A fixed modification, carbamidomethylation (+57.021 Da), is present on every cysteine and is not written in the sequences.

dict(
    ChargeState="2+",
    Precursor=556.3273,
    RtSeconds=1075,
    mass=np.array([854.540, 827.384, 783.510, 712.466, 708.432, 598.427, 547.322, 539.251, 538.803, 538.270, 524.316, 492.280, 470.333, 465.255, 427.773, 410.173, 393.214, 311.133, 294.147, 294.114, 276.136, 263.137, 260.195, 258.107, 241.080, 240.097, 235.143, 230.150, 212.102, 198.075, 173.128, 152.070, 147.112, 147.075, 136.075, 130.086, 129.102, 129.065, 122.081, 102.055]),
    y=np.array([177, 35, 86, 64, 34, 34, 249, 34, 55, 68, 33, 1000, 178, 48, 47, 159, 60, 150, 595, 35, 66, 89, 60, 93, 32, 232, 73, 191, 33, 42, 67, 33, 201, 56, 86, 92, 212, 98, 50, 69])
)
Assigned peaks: 147.11 is y1, 260.20 is y2, 470.33 is y4, 598.43 is y5, 712.47 is y6, 783.51 is y7, 854.54 is y8, 427.77 is y8++, 258.11 is b2, 129.10 is y1-H2O, 130.09 is y1-NH3, 240.10 is b2-H2O, 241.08 is b2-NH3, 311.13 is b3-H2O, 102.06 is a1, 547.32 is p-H2O++
Peptide call: EQAANKPLLK
Certainty: very high, 99%
Also possible: none
Modified residues: none; Calculated monoisotopic mass: 1110.6397 Da; Mass error: +0.3 ppm; Intensity explained: 39%; Bonds covered: 7 of 9; Precursor neutral mass: 1110.640 Da

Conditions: Species: Marchantia polymorpha. Recorded for this sample: run type: fraction series; material: thallus with rhizoids; pooled conditions: Tak-1, Tak-2, Mpfer-1, Mpmri-1; extract: strong cation exchange fractionation; fraction: SCX fraction 6. Protein digestion was performed with trypsin. Instrument: Q Exactive Plus, HCD.